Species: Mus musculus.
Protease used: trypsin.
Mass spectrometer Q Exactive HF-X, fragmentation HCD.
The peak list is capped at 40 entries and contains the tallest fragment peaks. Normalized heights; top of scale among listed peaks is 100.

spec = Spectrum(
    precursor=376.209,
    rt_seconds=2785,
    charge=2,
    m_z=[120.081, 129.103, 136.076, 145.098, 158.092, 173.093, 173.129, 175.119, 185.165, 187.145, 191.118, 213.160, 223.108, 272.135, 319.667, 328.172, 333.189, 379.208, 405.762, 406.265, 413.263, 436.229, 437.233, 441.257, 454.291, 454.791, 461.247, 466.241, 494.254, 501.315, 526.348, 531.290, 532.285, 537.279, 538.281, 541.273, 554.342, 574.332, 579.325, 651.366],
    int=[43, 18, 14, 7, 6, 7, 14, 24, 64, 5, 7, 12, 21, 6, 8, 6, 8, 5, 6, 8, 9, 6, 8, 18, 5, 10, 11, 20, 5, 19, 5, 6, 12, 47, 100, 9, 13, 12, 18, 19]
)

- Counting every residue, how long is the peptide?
  7 amino acid residues.

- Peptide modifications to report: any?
  No, none.

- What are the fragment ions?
  175.12 y1 | 379.21 y3 | 466.24 y4 | 579.33 y5 | 173.09 b2 | 158.09 y1-NH3 | 145.10 a2 | 120.08 Imm-F

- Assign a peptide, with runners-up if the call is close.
  ATLSGFR
Estimated probability: 0.95
Runners-up: n/a

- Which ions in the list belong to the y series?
  y1, y3, y4 and y5.

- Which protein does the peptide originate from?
  Beta-galactoside alpha-2,6-sialyltransferase 1 (St6gal1, Q64685), residues 393 to 399.